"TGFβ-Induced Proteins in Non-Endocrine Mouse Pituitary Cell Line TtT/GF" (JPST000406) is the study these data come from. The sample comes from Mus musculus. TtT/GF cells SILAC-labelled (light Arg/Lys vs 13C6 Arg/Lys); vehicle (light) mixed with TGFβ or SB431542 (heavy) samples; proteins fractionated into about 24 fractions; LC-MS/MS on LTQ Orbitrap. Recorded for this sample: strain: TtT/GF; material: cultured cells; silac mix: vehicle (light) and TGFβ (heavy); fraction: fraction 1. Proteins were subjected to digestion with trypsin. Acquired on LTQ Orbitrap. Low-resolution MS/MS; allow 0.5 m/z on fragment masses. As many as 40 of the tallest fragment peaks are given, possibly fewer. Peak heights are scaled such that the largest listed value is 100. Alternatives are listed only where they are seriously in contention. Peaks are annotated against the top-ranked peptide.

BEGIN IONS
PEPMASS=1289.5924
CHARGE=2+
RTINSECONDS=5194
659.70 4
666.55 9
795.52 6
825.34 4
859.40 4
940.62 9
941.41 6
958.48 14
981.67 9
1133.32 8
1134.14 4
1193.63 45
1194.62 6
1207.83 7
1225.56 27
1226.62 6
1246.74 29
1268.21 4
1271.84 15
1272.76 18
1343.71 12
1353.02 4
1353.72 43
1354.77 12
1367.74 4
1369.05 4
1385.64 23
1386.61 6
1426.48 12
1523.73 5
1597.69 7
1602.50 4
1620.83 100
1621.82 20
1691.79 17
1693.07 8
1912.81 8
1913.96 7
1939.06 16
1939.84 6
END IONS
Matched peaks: 666.55 y5, 795.52 y6, 859.40 a9, 940.62 b10-H2O, 958.48 b10, 981.67 y7, 1193.63 y9, 1194.62 y9 iso1, 1207.83 b13-H2O, 1225.56 b13, 1226.62 b13 iso1, 1353.72 y10, 1354.77 y10 iso1, 1367.74 b14-H2O, 1385.64 b14, 1386.61 b14 iso1, 1523.73 y12, 1597.69 b16, 1620.83 y13, 1621.82 y13 iso1, 1691.79 y14, 1912.81 b18, 1913.96 b18 iso1, 1939.06 y16
Interpretation: ALGALVDSC(cam)APGLC(cam)PDWESWDPR(+6) - high
Mods: carbamidomethylation on C9, carbamidomethylation on C14 and a heavy SILAC label on R23
Chemical formula: C106[13C]6H166N30O36S2
Calculated mass: 2577.1724 Da
Error: -0.8 ppm
Matched intensity: 75%
Bond coverage: 9 of 22
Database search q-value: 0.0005
Observed mass: 2577.170 Da